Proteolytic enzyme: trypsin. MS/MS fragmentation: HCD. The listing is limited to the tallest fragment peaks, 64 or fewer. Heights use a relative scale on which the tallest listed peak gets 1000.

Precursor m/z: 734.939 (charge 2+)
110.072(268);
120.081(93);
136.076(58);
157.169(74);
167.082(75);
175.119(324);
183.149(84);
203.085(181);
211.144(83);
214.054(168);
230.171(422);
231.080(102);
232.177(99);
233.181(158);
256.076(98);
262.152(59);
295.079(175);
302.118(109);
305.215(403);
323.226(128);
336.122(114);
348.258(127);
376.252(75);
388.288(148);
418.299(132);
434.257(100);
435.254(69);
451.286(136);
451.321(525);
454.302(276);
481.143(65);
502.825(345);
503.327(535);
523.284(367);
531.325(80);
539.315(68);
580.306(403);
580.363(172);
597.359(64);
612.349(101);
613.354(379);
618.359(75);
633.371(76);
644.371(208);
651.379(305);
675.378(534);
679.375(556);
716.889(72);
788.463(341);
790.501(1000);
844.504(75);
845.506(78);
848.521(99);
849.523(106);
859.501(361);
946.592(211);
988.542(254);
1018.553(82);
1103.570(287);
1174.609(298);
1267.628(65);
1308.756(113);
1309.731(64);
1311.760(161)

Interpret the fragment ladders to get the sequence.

The precursor is at m/z 734.939, its charge is 2+, and its neutral mass is 1467.863 Da.

y ladder (C-terminus first), start = water + proton (19.018):
y1 451.321: +432.303 = K(+304.21)
y2 580.363: +129.042 = E
y4 790.501: +210.138 = a gap that could be L/I + P
y ion 946.592: +156.091 = a gap that could be R, or G + V
From the end of the y ladder to the whole peptide (MH+): 522.28 = a gap that could be A + M(+15.99), or M + S, after taking off the terminal +304.21

With a proton (1.007) as the starting point, the b ladder from the N-terminus reads:
b ion 523.284: +522.277 = a gap that could be A + M(+15.99), or M + S, after taking off the terminal +304.21
b ion 580.306: +57.022 = G
b ion 679.375: +99.069 = V
b ion 1018.553: +339.178 = a gap (residues unknown)
From the last b ion up to MH+ less water: 432.31 = K(+304.21)

Sequence with mass gaps: (522.277 Da)GV(210.138 Da)EK(+304.21).

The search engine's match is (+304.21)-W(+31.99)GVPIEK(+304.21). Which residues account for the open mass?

522.277 Da is (+304.21)-W(+31.99), whose residues add up to 522.276.
210.138 Da is PI, whose residues add up to 210.137.
Its calculated mass is 1467.858 Da, and the precursor gives 1467.863.

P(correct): 0.90
Marked peaks:
y1: 451.32
y2: 580.36
y4: 790.50
y6: 946.59
b1: 523.28
b2: 580.31
b3: 679.38
b6: 1018.55
a3: 651.38
whole tag: 305.22